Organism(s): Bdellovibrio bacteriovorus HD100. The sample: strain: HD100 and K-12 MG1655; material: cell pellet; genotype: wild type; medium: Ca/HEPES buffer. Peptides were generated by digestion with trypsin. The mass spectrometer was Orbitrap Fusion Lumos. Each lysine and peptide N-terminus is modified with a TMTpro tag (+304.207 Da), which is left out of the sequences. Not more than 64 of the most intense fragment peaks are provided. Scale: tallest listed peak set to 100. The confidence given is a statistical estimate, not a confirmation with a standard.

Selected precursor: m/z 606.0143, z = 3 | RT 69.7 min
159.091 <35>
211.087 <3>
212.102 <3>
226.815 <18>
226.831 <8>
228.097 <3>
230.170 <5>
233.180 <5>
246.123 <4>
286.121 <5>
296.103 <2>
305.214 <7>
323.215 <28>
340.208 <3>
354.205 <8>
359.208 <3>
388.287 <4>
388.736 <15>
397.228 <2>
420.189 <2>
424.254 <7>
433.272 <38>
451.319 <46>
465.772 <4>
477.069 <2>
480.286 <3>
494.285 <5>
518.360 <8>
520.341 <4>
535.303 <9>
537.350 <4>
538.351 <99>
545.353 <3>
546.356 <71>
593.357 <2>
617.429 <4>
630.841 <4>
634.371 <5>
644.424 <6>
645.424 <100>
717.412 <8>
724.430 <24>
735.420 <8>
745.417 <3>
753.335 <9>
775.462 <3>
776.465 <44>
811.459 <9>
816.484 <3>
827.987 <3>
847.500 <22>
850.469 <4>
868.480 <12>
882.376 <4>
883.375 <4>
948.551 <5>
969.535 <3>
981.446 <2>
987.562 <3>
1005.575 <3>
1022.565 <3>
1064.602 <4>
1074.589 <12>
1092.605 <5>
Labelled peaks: 159.091: Imm-W, 305.214: tag ion, 354.205: y3-NH3²⁺, 397.228: y4-H2O²⁺, 433.272: b1, 451.319: y1, 518.360: a2, 520.341: y2-H2O, 538.351: y2, 546.356: b2, 617.429: a3, 645.424: b3, 724.430: y3, 776.465: b4, 811.459: y4, 847.500: b5, 850.469: y5-H2O, 868.480: y5, 948.551: b6, 969.535: y6, 987.562: b7-H2O, 1005.575: b7, 1022.565: y7-H2O, 1064.602: a8, 1074.589: b8-H2O, 1092.605: b8
Best hit: QIVMATGSWSK 75%; or QLVMATGSWSK 20%
Observed mass: 1815.021 Da
Likely also present: TEVTVVEGMQFDR, 3+, precursor 605.65. Ions: 535.303: b2, 634.371: b3, 735.420: b4, 753.335: y6, 882.376: y7, 981.446: y8